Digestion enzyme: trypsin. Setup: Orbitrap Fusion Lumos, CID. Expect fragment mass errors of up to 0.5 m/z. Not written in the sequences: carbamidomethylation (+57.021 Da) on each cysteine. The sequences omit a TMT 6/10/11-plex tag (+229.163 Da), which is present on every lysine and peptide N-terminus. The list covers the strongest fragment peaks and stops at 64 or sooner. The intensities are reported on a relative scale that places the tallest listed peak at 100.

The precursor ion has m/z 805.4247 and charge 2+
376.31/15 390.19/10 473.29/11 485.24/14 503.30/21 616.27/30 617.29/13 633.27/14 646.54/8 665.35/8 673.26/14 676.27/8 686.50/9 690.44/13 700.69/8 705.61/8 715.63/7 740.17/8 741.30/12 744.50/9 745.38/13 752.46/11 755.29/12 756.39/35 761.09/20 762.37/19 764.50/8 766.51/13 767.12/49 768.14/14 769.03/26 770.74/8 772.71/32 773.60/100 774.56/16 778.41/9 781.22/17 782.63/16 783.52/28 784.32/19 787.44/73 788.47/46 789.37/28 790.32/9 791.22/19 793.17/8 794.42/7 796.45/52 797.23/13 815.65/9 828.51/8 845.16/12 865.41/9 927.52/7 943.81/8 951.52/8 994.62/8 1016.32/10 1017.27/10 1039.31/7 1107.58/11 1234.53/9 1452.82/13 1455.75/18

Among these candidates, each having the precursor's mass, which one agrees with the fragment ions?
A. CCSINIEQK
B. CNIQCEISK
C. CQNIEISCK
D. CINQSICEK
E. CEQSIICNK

D, which is CINQSICEK. Matched b and y ion counts: 4 for A, 7 for B, 5 for C, 10 for D and 3 for E.

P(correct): 0.99
Fragment ions: 376.31 (y1) | 665.35 (y3) | 778.41 (y4) | 865.41 (y5) | 1107.58 (y7) | 390.19 (b1) | 503.30 (b2) | 745.38 (b4) | 1234.53 (b8) | 485.24 (b2-H2O) | 927.52 (b6-H2O) | 796.45 (precursor-H2O^2)